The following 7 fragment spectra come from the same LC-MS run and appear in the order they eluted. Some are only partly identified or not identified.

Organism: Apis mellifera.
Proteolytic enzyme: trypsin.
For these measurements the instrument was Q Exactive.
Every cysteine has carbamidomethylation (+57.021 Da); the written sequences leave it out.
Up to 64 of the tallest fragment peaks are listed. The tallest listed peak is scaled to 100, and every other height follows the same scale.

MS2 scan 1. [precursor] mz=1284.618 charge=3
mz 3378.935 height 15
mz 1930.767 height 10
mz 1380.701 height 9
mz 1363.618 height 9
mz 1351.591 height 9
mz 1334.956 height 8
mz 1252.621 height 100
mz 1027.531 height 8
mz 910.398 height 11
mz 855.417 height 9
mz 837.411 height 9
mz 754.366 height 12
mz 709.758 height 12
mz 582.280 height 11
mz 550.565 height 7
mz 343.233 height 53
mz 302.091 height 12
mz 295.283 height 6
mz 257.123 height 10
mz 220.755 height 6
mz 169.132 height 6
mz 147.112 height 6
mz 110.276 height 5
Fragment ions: 147.112 = y1+ +K, 343.233 = y3+ +PV, 1027.531 = y9+, 1252.621 = y11+ +PQ, 1380.701 = y12+ +Q, 754.366 = b8+, 855.417 = b9+ +T, 837.411 = b9-H2O+, 257.123 = internal-QQ
Sequence: TAPPTTNATATTPTTTSQQQSQQQQPQQQQNADPVK picked at isotope +1, probability 35%

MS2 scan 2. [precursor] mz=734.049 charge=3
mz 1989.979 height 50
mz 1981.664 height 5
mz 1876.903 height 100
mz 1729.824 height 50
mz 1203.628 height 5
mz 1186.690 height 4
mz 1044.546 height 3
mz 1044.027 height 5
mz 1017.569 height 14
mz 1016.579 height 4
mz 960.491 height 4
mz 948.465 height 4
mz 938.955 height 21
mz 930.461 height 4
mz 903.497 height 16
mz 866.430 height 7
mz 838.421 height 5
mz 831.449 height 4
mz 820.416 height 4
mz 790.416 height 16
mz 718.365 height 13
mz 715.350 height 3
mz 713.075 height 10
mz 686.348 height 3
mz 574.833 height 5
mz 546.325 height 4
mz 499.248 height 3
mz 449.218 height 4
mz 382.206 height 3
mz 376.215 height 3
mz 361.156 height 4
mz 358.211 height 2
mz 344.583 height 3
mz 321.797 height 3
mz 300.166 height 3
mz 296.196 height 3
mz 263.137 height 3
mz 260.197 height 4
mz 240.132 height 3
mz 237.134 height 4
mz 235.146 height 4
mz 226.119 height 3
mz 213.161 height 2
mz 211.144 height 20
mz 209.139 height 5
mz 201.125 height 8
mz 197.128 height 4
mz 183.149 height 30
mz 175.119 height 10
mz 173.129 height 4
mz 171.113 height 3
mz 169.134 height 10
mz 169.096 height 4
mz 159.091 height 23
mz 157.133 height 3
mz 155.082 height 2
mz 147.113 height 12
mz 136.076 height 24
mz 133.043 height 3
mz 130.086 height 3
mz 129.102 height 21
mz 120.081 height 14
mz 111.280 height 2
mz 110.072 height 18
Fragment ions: 175.119 = y1+ +R, 718.365 = y6+, 831.449 = y7+ +I, 1729.824 = y16+, 1876.903 = y17+ +F, 938.955 = y17++, 1989.979 = y18+ +I, 1044.027 = y19++ +P, 211.144 = b2+ +IP, 183.149 = a2+, 171.113 = internal-GL, 358.211 = internal-PIF, 110.072 = immonium H, 120.081 = immonium F, 133.043 = immonium C(cam)
Sequence: IPIFSAAGLPHNEIAAQICR, carrying a sodium ion in place of a proton (+21.982 Da) at an undetermined site, probability 40%

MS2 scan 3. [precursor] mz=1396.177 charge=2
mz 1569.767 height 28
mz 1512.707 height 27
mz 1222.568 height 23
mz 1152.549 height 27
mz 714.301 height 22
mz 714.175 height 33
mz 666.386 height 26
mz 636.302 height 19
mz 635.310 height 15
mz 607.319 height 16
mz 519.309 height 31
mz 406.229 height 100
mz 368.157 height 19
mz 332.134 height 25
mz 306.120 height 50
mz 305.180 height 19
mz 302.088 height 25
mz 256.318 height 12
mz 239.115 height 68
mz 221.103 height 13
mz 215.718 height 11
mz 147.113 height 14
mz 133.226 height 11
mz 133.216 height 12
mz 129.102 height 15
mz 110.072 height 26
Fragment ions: 147.113 = y1+ +K, 305.180 = y3+ +SA, 406.229 = y4+ +T, 519.309 = y5+ +I, 666.386 = y6+ +F, 1512.707 = y14+, 1569.767 = y15+ +G, 239.115 = b2+ +HT, 368.157 = b3+ +E, 635.310 = b6+ +PGI, 1222.568 = b12+, 129.102 = y1-H2O+, 221.103 = b2-H2O+, 607.319 = a6+, 110.072 = immonium H
Sequence: HTEPGILSMANAGPNTN[Deamidated]GSQFFITSAK, probability 60%; else HTEPGILSMANAGPN[Deamidated]TNGSQFFITSAK, probability 15%; else HTEPGILSMANAGPNTNGSQFFITSAK picked at isotope +1, probability 5%
Deamidation and a 13C precursor both add about 1 Da.
Protein: Peptidyl-prolyl cis-trans isomerase (409890, A0A7M7R6M6)
Protein positions: 137-163

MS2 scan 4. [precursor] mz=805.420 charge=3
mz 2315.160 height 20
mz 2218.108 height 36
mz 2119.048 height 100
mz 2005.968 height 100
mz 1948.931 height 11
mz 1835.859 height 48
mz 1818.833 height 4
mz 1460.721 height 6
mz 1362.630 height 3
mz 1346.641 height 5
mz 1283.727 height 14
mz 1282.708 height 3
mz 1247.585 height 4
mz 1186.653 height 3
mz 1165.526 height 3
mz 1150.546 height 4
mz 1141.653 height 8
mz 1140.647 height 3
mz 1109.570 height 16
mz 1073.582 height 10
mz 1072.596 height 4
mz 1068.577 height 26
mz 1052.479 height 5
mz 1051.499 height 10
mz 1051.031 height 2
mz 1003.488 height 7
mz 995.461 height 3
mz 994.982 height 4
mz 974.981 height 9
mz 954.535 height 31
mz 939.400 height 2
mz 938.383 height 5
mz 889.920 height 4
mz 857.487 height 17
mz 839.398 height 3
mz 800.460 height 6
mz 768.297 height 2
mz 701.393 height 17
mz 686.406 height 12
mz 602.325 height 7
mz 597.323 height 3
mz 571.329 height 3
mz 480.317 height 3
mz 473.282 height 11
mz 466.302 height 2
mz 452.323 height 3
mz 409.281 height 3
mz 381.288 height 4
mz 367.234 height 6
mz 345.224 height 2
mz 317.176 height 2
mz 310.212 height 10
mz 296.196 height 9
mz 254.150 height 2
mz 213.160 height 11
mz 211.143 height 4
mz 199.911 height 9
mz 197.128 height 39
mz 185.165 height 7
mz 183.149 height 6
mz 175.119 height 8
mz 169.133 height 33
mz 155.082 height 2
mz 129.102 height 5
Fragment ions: 175.119 = y1+ +R, 345.224 = y3+ +AV, 473.282 = y4+ +Q, 602.325 = y5+ +E, 701.393 = y6+ +V, 800.460 = y7+ +V, 857.487 = y8+ +G, 954.535 = y9+ +P, 1068.577 = y10+ +N, 839.398 = y15++, 889.920 = y16++ +T, 1835.859 = y17+ +G, 1948.931 = y18+ +L, 974.981 = y18++, 2005.968 = y19+ +G, 1003.488 = y19++, 2119.048 = y20+ +L, 2218.108 = y21+ +V, 1109.570 = y21++, 2315.160 = y22+ +P, 197.128 = b2+ +VP, 296.196 = b3+ +V, 409.281 = b4+ +L, 466.302 = b5+ +G, 1460.721 = b14+, 1346.641 = y13-NH3+, 1818.833 = y17-NH3+, 994.982 = y19-NH3++, 1051.031 = y20-H2O++, 169.133 = a2+, 381.288 = a4+, 155.082 = internal-PG, 185.165 = internal-VL-CO, 213.160 = internal-VL, 254.150 = internal-PGV, 310.212 = internal-PVL, 367.234 = internal-PVLG, 480.317 = internal-PVLGL
Sequence: VPVLGLGTWQSADNPGVVEQAVR, carrying a sodium ion in place of a proton (+21.982 Da) at an undetermined site, probability 90%
Protein: tRNA (guanine(26)-N(2))-dimethyltransferase (LOC552018, A0A7M7GNJ2)
Protein positions: 532-554

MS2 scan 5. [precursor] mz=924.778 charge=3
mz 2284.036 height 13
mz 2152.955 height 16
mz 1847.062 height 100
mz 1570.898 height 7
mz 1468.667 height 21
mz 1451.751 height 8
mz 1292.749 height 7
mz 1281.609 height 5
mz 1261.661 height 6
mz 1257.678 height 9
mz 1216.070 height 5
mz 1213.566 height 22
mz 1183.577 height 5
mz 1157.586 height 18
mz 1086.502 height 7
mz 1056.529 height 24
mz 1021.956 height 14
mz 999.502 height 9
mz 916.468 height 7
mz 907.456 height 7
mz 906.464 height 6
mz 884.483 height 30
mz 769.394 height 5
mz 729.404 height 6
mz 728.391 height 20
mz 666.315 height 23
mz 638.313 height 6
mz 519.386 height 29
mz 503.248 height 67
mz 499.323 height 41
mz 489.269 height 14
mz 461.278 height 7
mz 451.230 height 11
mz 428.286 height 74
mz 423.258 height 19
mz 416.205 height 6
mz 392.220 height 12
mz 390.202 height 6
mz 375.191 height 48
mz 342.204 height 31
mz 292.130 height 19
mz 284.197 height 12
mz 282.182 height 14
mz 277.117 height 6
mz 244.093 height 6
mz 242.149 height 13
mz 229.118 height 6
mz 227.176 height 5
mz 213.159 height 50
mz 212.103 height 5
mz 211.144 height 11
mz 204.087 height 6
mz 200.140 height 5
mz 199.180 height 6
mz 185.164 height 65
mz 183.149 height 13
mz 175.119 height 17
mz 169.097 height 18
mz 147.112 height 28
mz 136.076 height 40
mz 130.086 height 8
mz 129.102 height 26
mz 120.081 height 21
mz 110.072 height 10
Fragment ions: 147.112 = y1+ +K, 428.286 = y4+ +PAL, 499.323 = y5+ +A, 728.391 = y7+ +ND, 884.483 = y9+ +GV, 999.502 = y10+ +D, 1056.529 = y11+ +G, 1157.586 = y12+ +T, 1021.956 = y20++, 2284.036 = y22+ +LQ, 1216.070 = y23++ +F, 213.159 = b2+ +IV, 342.204 = b3+ +E, 489.269 = b4+ +F, 1213.566 = b10+, 129.102 = y1-H2O+, 130.086 = y1-NH3+, 2152.955 = y21-H2O+, 185.164 = a2+, 461.278 = a4+, 169.097 = internal-AP, 229.118 = internal-VE, 242.149 = internal-LQ, 277.117 = internal-EF, 282.182 = internal-PAL, 390.202 = internal-EFL, 120.081 = immonium F
Sequence: IVEFLQSMNEISAMTGDGVNDAPALK + a sodium ion in place of a proton (+21.982 Da) (site open), probability 90%
Protein: Calcium-transporting ATPase (410371, A0A7M7GXB9)
Protein positions: 687-712

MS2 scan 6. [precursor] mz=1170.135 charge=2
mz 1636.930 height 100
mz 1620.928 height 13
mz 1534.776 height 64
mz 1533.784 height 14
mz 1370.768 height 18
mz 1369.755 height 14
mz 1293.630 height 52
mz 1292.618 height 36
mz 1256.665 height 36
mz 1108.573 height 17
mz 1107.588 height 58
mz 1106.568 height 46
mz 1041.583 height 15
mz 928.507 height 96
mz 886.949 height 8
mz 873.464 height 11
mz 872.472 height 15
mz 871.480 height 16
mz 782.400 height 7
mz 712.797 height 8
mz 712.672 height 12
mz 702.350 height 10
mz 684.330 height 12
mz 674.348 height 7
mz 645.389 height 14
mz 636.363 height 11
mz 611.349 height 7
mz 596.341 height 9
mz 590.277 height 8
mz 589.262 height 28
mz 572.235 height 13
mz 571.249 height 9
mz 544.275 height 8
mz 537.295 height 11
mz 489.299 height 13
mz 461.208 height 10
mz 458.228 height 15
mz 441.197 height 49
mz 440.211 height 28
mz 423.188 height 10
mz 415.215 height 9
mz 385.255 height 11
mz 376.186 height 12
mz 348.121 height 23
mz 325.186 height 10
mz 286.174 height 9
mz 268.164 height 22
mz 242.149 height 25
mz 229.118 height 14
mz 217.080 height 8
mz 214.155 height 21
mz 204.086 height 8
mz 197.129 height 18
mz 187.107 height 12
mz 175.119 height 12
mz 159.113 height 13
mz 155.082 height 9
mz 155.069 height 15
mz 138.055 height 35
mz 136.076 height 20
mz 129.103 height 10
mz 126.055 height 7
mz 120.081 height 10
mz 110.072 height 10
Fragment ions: 489.299 = y4+, 645.389 = y6+ +GV, 871.480 = y8+ +PE, 928.507 = y9+ +G, 1041.583 = y10+ +L, 1256.665 = y12+ +SQ, 1369.755 = y13+ +I, 1636.930 = y16+ +PGI, 242.149 = b2+ +QI, 458.228 = b4+ +TD, 589.262 = b5+ +M, 702.350 = b6+ +L, 129.103 = y1-H2O+, 325.186 = b3-H2O+, 440.211 = b4-H2O+, 441.197 = b4-NH3+, 571.249 = b5-H2O+, 572.235 = b5-NH3+, 684.330 = b6-H2O+, 214.155 = a2+, 674.348 = a6+, 155.082 = internal-PG, 217.080 = internal-TD, 268.164 = internal-LPG, 348.121 = internal-TDM, 1370.768 = y13+ M+1
Sequence: QITDMLPGIISQLGPEGVTQLK picked at isotope +1, probability 99%
Formula: C103H176N26O33S
Intensity explained: 49%
Bond coverage: 11 of 21
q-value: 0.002
Protein: Transcription factor BTF3 (LOC726620, A0A7M7L6B0)
Protein positions: 93-114

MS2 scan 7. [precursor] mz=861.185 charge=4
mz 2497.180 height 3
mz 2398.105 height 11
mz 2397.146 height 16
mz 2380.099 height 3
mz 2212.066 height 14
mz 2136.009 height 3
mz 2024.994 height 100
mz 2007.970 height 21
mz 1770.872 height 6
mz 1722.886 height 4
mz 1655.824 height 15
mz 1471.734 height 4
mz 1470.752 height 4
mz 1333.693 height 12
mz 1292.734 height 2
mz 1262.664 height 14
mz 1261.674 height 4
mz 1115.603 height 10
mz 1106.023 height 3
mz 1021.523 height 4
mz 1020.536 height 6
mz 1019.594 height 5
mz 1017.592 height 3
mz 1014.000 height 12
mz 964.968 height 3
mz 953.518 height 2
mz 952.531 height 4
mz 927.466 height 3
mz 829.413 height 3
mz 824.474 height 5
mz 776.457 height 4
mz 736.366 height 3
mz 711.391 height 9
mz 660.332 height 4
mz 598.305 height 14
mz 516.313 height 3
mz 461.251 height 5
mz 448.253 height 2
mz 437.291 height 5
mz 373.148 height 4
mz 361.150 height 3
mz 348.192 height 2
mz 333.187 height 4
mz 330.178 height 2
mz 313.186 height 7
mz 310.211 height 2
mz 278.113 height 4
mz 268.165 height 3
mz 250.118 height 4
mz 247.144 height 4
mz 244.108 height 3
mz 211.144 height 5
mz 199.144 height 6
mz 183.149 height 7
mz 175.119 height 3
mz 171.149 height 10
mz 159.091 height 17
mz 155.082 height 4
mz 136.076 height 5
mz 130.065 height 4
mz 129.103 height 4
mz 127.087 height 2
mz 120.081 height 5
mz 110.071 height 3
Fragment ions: 175.119 = y1+ +R, 333.187 = y3+ +GT, 461.251 = y4+ +Q, 598.305 = y5+ +H, 711.391 = y6+ +L, 824.474 = y7+ +L, 952.531 = y8+ +Q, 1115.603 = y9+ +Y, 1262.664 = y10+ +F, 1333.693 = y11+ +A, 1470.752 = y12+ +H, 1655.824 = y14+ +GQ, 2024.994 = y18+, 1106.023 = y20++ +GE, 2397.146 = y21+ +W, 199.144 = b2+ +VV, 313.186 = b3+ +N, 927.466 = y16-NH3++, 2007.970 = y18-NH3+, 2136.009 = y19-H2O+, 2380.099 = y21-NH3+, 660.332 = b6-H2O+, 171.149 = a2+, 127.087 = internal-GP-CO, 155.082 = internal-GP, 183.149 = internal-PI-CO, 211.144 = internal-PI, 244.108 = internal-WG, 250.118 = internal-NY-CO, 268.165 = internal-GPI, 278.113 = internal-NY, 310.211 = internal-PIV, 373.148 = internal-WGE, 110.071 = immonium H, 120.081 = immonium F, 136.076 = immonium Y, 159.091 = immonium W
Sequence: VVNYTTGPIVWGEPGTNGQHAFYQLLHQGTR picked at isotope +1, probability 80%; else VVNYTTGPIVWGEPGTN[Deamidated]GQHAFYQLLHQGTR, probability 20%
Deamidation and a 13C precursor both add about 1 Da.
Protein: Glucose-6-phosphate isomerase (551154, A0A7M7RA26)
Protein positions: 373-403